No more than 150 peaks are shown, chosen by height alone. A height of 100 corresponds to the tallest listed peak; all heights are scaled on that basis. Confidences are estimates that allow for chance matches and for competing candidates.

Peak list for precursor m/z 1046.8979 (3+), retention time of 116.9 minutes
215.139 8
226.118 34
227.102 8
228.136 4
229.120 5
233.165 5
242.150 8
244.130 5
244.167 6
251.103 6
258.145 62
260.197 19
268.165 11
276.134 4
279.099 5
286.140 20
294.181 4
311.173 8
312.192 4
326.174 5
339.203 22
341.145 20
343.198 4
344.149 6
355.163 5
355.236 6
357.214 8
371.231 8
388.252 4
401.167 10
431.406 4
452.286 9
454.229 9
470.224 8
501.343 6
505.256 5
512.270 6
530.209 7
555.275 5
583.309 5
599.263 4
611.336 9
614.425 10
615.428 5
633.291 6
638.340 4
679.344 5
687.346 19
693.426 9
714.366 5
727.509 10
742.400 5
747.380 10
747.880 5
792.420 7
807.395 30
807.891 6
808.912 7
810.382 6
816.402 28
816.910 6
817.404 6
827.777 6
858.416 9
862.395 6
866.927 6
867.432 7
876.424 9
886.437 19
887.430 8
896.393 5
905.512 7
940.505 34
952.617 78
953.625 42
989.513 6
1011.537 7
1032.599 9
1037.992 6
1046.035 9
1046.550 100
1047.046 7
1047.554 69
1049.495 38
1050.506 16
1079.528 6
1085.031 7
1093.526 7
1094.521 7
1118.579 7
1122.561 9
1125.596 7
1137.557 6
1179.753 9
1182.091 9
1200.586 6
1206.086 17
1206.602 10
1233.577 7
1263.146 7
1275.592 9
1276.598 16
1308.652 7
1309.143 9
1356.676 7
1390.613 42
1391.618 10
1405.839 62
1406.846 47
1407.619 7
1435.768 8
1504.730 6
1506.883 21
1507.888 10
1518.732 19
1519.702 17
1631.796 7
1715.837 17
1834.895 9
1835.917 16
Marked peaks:
- b2, 229.12
- y2, 260.20
- ITP-H2O internal, 294.18
- ITP internal, 312.19
- LPQ internal, 339.20
- PEN internal, 341.15
- b3, 344.15
- QIL internal, 355.24
- y3-NH3, 371.23
- y3, 388.25
- LPQI internal, 452.29
- PENL internal, 454.23
- y4, 501.34
- y5, 614.43
- y5 isotope, 615.43
- PENLPQ internal, 679.34
- y6, 727.51
- b14-H2O++, 858.42
- b14++, 867.43
- y8, 952.62
- y8 isotope, 953.63
- b18-H2O++, 1085.03
- y10, 1179.75
- b21++, 1263.15
- y12, 1405.84
- y12 isotope, 1406.85
- y13, 1506.88
- y13 isotope, 1507.89
- b12, 1519.70
- b14-H2O, 1715.84
What it could be: {"DLDELSRYPEDK(+58.01)ITPENLPQILLQLK": "30%"}

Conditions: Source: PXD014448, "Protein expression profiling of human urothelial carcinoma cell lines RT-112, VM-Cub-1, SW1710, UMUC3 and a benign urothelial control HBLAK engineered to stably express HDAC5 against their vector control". Sample species: Homo sapiens. The study examines how stable lentiviral overexpression of HDAC5 changes the proteome of four urothelial carcinoma cell lines (RT112, VM-Cub-1, SW1710, UM-UC-3), each compared with its vector-only control. A benign immortalized urothelial cell line (HBLAK) with vector only was included as a non-cancerous reference. Cells lysed in urea/thiourea/CHAPS buffer, proteins stacked in acrylamide gel, in-gel trypsin digestion; label-free LC-MS on Ultimate 3000 RSLC with 2 h gradient and Q Exactive Plus, data-dependent top10; MaxQuant LFQ. The digest was prepared with trypsin. Peptide fragmentation: HCD.